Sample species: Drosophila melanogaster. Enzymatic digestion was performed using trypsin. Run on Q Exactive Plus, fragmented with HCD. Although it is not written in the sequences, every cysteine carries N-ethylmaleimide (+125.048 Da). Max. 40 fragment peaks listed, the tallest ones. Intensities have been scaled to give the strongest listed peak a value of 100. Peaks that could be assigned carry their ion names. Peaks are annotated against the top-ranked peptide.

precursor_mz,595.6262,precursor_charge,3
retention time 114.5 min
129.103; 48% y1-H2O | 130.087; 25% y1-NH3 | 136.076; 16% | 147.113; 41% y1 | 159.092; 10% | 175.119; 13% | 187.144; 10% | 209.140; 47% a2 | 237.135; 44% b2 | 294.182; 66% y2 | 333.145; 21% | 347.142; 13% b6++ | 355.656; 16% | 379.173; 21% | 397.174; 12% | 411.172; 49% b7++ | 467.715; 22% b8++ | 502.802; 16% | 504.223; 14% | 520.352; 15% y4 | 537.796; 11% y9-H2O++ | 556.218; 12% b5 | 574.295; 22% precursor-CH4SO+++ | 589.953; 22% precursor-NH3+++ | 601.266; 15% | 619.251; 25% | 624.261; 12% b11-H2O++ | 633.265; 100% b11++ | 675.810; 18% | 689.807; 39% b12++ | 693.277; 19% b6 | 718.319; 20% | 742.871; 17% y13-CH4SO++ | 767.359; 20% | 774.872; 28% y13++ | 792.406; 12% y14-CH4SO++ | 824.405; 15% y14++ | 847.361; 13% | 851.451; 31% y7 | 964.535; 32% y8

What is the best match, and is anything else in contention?
HVGM(+15.99)DHQLSEDLIFK
Chance of being right: 99%
Further peaks fit a co-eluting peptide: M(+15.99)NEYKAWEVDTCR (3+, m/z 595.92): 175.12 = y1, 504.22 = y3, 619.25 = y4, 718.32 = y5, 847.36 = y6